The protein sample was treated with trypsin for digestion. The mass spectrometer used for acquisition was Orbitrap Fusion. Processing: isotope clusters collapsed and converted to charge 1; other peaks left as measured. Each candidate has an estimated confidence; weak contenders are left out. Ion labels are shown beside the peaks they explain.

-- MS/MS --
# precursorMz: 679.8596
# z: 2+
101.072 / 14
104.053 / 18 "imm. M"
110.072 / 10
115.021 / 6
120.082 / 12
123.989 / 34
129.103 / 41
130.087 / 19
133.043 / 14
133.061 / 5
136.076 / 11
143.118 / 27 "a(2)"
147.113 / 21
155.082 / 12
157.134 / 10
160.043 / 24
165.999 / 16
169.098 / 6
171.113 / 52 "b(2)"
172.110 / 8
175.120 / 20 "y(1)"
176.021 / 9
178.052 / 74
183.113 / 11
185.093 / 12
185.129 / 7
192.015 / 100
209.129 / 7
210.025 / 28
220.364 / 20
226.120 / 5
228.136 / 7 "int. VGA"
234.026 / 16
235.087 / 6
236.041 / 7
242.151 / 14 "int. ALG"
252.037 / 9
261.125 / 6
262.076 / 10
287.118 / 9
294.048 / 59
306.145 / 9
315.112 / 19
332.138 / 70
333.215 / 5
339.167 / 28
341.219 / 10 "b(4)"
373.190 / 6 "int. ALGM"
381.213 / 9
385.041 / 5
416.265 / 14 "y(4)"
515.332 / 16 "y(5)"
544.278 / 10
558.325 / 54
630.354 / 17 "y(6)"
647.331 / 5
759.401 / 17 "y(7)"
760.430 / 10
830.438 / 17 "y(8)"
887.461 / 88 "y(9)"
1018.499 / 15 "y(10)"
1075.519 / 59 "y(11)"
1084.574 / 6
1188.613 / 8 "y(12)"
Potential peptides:
* VALGMGAEDVGALR (0.99)
Modifications: none
Elemental formula: C57H99N17O19S
Precursor error: +1.7 ppm
Bonds covered: 10 of 13
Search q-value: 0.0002
Measured neutral mass: 1357.705 Da
Order not fixed by the main ion series: V1-A2, G11-L13